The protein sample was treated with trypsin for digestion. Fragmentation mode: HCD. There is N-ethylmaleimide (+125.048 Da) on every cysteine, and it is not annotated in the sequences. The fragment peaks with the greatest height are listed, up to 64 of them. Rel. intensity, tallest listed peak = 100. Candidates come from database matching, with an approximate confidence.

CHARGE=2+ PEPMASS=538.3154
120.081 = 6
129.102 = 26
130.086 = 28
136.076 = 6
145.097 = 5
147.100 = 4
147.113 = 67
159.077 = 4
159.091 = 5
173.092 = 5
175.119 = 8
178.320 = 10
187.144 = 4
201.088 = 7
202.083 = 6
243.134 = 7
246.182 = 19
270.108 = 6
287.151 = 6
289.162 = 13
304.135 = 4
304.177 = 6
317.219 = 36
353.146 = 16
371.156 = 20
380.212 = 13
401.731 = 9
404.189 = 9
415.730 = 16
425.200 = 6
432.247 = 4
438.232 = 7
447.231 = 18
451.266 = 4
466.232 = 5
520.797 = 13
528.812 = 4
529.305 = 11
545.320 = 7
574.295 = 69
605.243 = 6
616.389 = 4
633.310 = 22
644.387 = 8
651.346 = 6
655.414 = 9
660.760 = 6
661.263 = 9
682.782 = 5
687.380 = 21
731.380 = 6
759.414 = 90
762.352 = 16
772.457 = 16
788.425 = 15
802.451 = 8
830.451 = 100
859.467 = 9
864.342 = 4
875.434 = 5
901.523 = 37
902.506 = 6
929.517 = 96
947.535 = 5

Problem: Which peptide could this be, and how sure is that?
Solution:
1) FRGIAVDAVK, 99%

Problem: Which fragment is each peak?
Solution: Imm-F 120.081 | y1-H2O 129.102 | y1-NH3 130.086 | y1 147.113 | y2 246.182 | b2-NH3 287.151 | b2 304.177 | y3 317.219 | b7++ 380.212 | b8++ 415.730 | y4 432.247 | b5 545.320 | a6 616.389 | b6 644.387 | b7 759.414 | y8 772.457 | b8 830.451 | a9 901.523 | b9 929.517

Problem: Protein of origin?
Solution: RHTO0S21e02630g1_1 (RHTO0S_21e02630g, A0A061BPH6, Rhodotorula toruloides), residues 45 to 54 (shared; other genes: 3).

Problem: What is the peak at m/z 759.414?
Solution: m/z 759.414 is due to b7, that is, the first 7 residues (FRGIAVD), charge 1+.

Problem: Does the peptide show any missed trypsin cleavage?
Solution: 1: after R2.

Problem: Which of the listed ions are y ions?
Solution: y1, y2, y3, y4 and y8.